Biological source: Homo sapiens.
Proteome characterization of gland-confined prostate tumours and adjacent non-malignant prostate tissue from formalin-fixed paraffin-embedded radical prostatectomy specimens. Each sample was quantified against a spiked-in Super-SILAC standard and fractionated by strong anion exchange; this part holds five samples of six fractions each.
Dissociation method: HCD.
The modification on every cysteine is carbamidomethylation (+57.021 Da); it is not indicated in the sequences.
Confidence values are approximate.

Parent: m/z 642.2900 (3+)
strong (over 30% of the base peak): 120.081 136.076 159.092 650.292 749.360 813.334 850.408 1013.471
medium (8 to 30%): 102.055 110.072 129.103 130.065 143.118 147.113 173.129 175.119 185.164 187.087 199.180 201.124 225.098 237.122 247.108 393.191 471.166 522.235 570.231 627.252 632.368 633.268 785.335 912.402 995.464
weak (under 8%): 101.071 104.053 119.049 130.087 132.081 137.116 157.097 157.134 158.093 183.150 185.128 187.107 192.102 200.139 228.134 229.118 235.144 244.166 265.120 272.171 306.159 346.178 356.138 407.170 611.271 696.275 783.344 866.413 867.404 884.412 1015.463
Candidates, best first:
- SHMDVGWVYTVQESMR 0.99
Calculated monoisotopic mass: 1923.8608 Da | Precursor mass error: -6.5 ppm | Matched intensity: 75% | Backbone bonds with an ion: 14 of 15 | Source protein: Epididymis-specific alpha-mannosidase (MAN2B2, Q9Y2E5) | Protein positions: 35-50 | Taxon: Homo sapiens | Residues the ladder does not order: S1-H2
Annotated peaks: 175.119: y1 | 306.159: y2 | 393.191: y3 | 522.235: y4 | 650.292: y5 | 749.360: y6 | 850.408: y7 | 1013.471: y8 | 225.098: b2 | 356.138: b3 | 471.166: b4 | 570.231: b5 | 627.252: b6 | 813.334: b7 | 407.170: b7++ | 912.402: b8 | 158.093: y1-NH3 | 633.268: y5-NH3 | 995.464: y8-H2O | 785.335: a7 | 884.412: a8 | 129.103: internal VG-CO | 157.097: internal VG | 173.129: internal TV-CO | 200.139: internal VQ-CO | 201.124: internal TV | 228.134: internal VQ | 237.122: internal YT-CO | 247.108: internal YT-H2O | 265.120: internal YT | 101.071: immonium Q | 102.055: immonium E | 104.053: immonium M | 110.072: immonium H | 136.076: immonium Y | 159.092: immonium W